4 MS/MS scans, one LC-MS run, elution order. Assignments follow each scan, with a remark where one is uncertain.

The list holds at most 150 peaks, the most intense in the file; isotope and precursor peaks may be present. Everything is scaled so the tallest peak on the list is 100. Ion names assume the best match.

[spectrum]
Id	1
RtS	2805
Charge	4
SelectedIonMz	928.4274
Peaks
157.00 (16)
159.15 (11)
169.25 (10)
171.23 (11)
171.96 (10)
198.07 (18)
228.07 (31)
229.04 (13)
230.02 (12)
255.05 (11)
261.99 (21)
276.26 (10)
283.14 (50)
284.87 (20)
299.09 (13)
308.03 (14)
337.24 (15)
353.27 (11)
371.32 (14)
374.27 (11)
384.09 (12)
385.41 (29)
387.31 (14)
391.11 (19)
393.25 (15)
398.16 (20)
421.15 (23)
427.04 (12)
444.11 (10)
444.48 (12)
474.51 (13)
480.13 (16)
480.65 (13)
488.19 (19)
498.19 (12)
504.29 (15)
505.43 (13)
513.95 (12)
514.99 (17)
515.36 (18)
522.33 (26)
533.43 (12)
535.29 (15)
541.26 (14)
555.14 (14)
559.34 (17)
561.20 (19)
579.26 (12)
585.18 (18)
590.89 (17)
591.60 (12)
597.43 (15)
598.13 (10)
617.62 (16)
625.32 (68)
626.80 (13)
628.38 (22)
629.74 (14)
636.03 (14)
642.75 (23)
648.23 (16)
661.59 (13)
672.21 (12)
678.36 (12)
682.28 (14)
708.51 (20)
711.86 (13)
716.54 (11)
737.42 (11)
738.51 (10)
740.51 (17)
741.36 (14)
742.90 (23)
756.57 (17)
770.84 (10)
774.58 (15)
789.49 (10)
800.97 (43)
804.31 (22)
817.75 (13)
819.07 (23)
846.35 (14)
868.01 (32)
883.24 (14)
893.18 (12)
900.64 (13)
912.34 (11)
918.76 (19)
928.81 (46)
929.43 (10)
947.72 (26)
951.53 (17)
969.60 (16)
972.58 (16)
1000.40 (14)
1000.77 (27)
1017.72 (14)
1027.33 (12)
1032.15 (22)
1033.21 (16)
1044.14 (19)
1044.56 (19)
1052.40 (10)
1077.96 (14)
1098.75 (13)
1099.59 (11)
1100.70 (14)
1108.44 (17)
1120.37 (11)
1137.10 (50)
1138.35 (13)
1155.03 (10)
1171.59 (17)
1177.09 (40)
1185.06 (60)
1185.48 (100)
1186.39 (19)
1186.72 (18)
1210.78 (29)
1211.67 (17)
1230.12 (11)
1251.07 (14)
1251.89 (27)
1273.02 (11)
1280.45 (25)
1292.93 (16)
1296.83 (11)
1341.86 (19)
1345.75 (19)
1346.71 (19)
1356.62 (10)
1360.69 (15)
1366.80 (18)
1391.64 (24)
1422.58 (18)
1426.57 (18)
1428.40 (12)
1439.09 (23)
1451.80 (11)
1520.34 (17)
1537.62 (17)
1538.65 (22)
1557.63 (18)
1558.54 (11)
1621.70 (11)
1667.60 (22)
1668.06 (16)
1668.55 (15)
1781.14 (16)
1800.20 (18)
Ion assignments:
261.99 → y2+
391.11 → y3+
625.32 → y5+
868.01 → y7+
1422.58 → y12+
1537.62 → y13+
1000.40 → y17++
1044.14 → y18++
1108.44 → y19++
1137.10 → y20++
1185.48 → y21++
1251.07 → y22++
1391.64 → y25++
228.07 → b2+
513.95 → b9++
1210.78 → b11+
1211.67 → b11+ iso1
Plausible peptides:
* LNVC[Carbamidomethyl]VSKQPAIMPGQ[Deamidated]SYGLEDGSC[Carbamidomethyl]SYKDFSESR, probability 0.70
* LNVC[Carbamidomethyl]VSKQPAIMPGQSYGLEDGSC[Carbamidomethyl]SYKDFSESR isolated at M+1, probability 0.20
Deamidation and a 13C precursor both add about 1 Da.
Species: Homo sapiens

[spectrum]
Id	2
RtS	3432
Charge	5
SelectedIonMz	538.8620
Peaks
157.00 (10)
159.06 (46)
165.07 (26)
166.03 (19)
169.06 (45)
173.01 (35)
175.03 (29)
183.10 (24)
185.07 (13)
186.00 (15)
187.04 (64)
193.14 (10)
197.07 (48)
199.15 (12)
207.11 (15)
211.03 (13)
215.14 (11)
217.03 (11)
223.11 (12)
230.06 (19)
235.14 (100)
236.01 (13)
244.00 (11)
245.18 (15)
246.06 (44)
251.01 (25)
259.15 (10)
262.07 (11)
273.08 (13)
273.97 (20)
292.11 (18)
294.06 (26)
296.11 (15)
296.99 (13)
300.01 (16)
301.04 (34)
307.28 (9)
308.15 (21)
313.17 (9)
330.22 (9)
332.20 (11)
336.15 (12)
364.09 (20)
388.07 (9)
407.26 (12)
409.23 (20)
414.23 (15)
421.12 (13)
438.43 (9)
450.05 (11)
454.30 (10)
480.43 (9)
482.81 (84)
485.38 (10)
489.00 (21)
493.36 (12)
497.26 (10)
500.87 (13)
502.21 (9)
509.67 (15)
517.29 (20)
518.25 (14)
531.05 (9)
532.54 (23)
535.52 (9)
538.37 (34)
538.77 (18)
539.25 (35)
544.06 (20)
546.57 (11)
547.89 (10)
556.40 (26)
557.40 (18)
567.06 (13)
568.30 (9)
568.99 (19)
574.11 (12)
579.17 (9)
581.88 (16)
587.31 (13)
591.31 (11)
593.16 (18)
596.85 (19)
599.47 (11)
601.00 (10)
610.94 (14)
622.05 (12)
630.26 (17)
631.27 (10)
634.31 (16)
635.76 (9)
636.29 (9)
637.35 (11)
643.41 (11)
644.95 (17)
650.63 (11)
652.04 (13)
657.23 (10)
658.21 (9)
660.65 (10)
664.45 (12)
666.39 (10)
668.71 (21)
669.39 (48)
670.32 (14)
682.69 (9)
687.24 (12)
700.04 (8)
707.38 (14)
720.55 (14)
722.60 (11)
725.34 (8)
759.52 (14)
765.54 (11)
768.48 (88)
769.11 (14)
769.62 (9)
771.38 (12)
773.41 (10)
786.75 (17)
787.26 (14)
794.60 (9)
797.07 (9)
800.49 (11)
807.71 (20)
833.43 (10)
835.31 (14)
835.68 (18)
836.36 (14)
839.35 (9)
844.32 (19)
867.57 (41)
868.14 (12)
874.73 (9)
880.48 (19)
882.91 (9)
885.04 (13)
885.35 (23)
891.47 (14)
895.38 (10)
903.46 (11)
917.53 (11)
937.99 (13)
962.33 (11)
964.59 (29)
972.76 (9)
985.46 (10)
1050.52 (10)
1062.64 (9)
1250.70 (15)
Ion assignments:
294.06 → y2+
407.26 → y3+
707.38 → y11++
771.38 → y12++
835.68 → y14++
985.46 → y16++
187.04 → b2+
169.06 → b2-H2O+
891.47 → b15++ or y7-NH3+
159.06 → immonium W
Plausible peptides:
* ADFC[Carbamidomethyl]IIHYAGKVDYKADEWLM[Oxidation]K isolated at M+1, probability 0.70

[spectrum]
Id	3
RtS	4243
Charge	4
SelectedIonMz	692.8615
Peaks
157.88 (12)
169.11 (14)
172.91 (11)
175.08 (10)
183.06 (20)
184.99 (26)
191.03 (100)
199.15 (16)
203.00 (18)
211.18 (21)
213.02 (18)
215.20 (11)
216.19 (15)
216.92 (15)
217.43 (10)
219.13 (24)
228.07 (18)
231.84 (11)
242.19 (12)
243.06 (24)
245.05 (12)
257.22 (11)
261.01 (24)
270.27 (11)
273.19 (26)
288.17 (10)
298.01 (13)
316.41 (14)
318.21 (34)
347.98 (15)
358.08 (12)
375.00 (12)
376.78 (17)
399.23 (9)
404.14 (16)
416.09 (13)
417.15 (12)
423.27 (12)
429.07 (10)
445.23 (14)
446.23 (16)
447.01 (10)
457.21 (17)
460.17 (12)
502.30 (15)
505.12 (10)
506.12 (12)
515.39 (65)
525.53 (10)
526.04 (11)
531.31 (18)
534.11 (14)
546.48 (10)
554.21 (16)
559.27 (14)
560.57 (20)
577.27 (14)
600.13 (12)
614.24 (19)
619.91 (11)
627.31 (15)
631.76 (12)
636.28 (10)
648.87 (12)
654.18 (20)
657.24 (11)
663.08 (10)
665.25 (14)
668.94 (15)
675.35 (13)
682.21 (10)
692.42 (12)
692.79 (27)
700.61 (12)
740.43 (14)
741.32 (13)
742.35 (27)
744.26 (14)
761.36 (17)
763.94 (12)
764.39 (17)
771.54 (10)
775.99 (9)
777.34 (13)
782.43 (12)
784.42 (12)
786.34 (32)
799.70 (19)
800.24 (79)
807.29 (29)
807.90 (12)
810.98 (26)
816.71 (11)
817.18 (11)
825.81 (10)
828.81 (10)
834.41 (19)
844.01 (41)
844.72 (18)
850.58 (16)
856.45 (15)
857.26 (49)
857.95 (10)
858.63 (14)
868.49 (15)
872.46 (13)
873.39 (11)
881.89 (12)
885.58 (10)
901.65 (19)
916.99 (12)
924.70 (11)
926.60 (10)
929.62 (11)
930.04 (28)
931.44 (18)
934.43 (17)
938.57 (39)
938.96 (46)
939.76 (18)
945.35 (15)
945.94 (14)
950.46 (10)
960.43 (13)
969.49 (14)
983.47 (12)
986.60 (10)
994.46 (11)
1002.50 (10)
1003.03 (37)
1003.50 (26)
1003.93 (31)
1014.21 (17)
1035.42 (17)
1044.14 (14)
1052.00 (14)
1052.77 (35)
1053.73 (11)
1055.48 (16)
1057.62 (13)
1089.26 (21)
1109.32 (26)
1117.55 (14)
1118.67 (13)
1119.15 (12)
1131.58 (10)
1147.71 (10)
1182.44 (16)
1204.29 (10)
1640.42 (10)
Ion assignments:
175.08 → y1+
288.17 → y2+
515.39 → y4+
614.24 → y5+
742.35 → y6+
969.49 → y8+
763.94 → y13++
857.26 → y15++
938.96 → y16++
1003.03 → y17++
1117.55 → y19++
219.13 → b2+
534.11 → b5+
665.25 → b6+
764.39 → b7+
1055.48 → b9+
191.03 → a2+
799.70 → y14++ or b14++
856.45 → y7+ or b15++
Plausible peptides:
* SMESVMVKYDATVRNSINQVVQLR isolated at M+1, probability 0.98
Formula: C117H199N35O38S2
Theoretical neutral mass: 2766.4157 Da
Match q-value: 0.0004
Species: Homo sapiens
Residues the ladder does not order: S1-M2, E3-V5, D10-A11, T12-S16, I17-N18, V21-Q22

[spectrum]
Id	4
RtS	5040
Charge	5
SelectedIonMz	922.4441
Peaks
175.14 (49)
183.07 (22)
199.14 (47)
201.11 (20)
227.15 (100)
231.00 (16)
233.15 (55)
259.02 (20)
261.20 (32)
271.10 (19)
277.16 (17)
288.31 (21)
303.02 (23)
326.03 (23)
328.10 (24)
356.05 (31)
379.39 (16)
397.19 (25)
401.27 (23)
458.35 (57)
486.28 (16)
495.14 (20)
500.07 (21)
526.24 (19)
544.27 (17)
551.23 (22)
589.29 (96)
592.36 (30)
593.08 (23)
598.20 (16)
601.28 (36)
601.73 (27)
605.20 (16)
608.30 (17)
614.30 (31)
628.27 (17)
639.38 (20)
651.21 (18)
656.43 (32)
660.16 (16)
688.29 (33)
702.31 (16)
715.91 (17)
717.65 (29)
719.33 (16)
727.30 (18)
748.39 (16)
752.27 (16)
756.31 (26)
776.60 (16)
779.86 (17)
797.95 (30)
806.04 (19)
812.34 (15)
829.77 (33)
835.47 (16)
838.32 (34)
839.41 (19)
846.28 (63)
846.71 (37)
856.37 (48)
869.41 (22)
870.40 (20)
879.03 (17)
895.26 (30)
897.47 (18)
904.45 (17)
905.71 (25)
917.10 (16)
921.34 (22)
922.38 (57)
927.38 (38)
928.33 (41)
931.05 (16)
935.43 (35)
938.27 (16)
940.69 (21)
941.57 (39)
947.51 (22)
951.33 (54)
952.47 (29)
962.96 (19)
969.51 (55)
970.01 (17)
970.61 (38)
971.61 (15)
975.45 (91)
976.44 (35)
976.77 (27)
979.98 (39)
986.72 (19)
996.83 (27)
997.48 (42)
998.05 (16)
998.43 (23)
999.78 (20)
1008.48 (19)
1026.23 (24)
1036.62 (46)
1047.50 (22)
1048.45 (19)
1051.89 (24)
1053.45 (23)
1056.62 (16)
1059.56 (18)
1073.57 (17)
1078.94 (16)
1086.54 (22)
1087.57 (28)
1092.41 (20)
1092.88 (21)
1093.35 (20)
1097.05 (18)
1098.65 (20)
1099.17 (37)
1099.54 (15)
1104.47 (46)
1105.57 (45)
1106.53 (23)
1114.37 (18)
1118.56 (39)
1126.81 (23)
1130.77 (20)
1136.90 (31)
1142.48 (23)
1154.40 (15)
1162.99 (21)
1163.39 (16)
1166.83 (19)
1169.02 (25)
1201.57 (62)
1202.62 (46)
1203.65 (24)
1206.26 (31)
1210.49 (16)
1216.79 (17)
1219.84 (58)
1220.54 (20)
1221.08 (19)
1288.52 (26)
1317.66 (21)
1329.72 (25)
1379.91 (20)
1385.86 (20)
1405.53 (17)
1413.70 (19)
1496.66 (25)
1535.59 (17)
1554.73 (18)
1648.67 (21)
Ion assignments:
175.14 → y1+
288.31 → y2+
401.27 → y3+
458.35 → y4+
589.29 → y5+
846.28 → y7+
975.45 → y8+
1104.47 → y9+
1201.57 → y10+
601.28 → y10++
261.20 → b2+
656.43 → b6+
856.37 → b8+
969.51 → b9+
869.41 → b16++
935.43 → b17++
1008.48 → b18++
1136.90 → b20++
1317.66 → b23++
1496.66 → b26++
271.10 → y2-NH3+
233.15 → a2+
628.27 → a6+
976.44 → y8+ iso1
1202.62 → y10+ iso1
Plausible peptides:
* FLSNGHVTIPGQQDKDMFQETMEAMRIMGIPEEEQMGLLR isolated at M+1, probability 0.99
Formula: C197H316N54O63S5
Theoretical neutral mass: 4606.1787 Da
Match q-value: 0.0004
Species: Homo sapiens
Residues the ladder does not order: F1-L2, S3-H6, V7-T8, P10-D16, Q19-E20, T21-E23, A24-R26, I27-I30, E34-Q35

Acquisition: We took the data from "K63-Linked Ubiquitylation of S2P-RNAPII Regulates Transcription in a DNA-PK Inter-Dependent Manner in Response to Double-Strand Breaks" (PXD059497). Sample source (organism): Homo sapiens. The sample: strain: U2OS; material: cell lysate immunoprecipitate; treatment: neocarzinostatin; time: 30 min; antibody: S2P-RNAPII; extract: immunoprecipitation, on-bead digestion. The proteins had been digested by trypsin. Mass spectrometer Orbitrap Fusion Lumos, fragmentation HCD. Low-resolution MS/MS; allow 0.5 m/z on fragment masses.